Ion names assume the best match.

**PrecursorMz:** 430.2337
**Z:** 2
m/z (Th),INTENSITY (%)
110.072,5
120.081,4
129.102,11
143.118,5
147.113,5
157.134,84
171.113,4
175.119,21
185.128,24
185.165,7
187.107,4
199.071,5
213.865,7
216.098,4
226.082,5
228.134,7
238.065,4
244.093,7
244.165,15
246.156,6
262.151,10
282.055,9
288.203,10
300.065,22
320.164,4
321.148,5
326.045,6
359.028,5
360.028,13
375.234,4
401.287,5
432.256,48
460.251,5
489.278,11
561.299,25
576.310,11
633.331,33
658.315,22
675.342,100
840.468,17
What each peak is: y1 +R at 175.119; y2 +S at 262.151; y3 +I at 375.234; y4 +G at 432.256; y5 +E at 561.299; y6 +N at 675.342; b2 +AL at 185.128; y6-NH3 at 658.315; a2 at 157.134; int GI-CO at 143.118; int GI at 171.113; int NE-CO at 216.098; int NE-H2O at 226.082; int LN at 228.134; int NE at 244.093
Peptide call: ALNEGISR (confident, 99%)
Modifications: none; Formula: C35H62N12O13; Theoretical neutral mass: 858.4559 Da; Mass error: -3.6 ppm; Cleavages seen: 6 of 7; Protein: Gephyrin (GPHN, Q9NQX3); Taxon: Homo sapiens; Neutral mass: 858.453 Da; Peptide ends: one end was not made by the enzyme; Residues whose order the peaks leave open: A1-L2

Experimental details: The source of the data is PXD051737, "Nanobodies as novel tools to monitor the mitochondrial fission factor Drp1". Organism: Homo sapiens. The sample: strain: U2OS; material: cell lysate pull-down (bound fraction); extract: nanotrap immunoprecipitation. The digestion used trypsin. Acquisition instrument: Q Exactive HF. Fragments with a clear isotope pattern were recalculated as singly charged ions.